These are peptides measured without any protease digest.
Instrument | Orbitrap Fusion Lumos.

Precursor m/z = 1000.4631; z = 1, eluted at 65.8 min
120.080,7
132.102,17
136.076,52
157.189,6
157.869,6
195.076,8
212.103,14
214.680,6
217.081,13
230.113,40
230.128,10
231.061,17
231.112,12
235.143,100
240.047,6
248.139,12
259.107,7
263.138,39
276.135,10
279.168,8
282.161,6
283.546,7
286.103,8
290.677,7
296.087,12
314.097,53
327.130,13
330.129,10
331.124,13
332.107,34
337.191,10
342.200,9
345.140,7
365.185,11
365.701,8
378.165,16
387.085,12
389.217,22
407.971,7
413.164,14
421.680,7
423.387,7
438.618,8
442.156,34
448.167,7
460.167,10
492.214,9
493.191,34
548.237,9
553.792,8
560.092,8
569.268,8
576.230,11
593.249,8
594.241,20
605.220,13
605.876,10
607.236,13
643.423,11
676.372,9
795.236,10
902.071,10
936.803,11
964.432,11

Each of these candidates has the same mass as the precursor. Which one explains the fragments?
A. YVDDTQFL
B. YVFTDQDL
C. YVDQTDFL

YVDDTQFL, candidate A.

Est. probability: 0.99
Identified fragments:
m/z 120.08: immonium F
m/z 132.10: y1+
m/z 136.08: immonium Y
m/z 235.14: a2+
m/z 263.14: b2+
m/z 279.17: y2+
m/z 314.10: internal-DDT-H2O
m/z 327.13: internal-DTQ-H2O
m/z 330.13: internal-VDD
m/z 332.11: internal-DDT
m/z 345.14: internal-DTQ
m/z 378.17: b3+
m/z 389.22: y3-H2O+
m/z 460.17: internal-DDTQ
m/z 493.19: b4+
m/z 576.23: b5-H2O+
m/z 594.24: b5+